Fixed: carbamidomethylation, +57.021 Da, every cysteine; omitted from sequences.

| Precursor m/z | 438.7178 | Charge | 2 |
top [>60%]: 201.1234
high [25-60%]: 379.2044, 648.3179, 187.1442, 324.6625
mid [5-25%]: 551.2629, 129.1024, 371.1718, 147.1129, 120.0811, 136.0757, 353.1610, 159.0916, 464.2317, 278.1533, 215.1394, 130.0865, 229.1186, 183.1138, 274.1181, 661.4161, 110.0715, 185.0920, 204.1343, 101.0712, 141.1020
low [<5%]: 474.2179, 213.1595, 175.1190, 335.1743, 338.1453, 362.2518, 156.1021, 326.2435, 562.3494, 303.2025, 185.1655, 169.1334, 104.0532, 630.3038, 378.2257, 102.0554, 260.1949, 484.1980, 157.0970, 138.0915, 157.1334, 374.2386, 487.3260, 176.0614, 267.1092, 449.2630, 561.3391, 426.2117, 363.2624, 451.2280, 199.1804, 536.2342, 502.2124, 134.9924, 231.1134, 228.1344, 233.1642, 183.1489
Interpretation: DLPSWMK (prob. 99%)
Mods: none | Calculated mass: 875.4211 Da | Intensity explained: 57% | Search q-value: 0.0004 | Protein: DNA-dependent protein kinase catalytic subunit (PRKDC, P78527) | Position in protein: 2121-2127 | Measured neutral mass: 875.421 Da
Interpreted peaks: 104.0532 Imm-M, 129.1024 y1-H2O, 130.0865 y1-NH3, 147.1129 y1, 157.0970 internal-PS-CO, 159.0916 Imm-W, 185.0920 internal-PS, 201.1234 a2, 229.1186 b2, 274.1181 internal-SW, 278.1533 y2, 324.6625 y5++, 353.1610 internal-PSW-H2O, 371.1718 internal-PSW, 464.2317 y3, 502.2124 internal-PSWM, 551.2629 y4, 630.3038 y5-H2O, 648.3179 y5

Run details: Sample origin: Homo sapiens. Sample conditions: strain: U2OS; material: cells. Cleaved with trypsin. The instrument used was Q Exactive.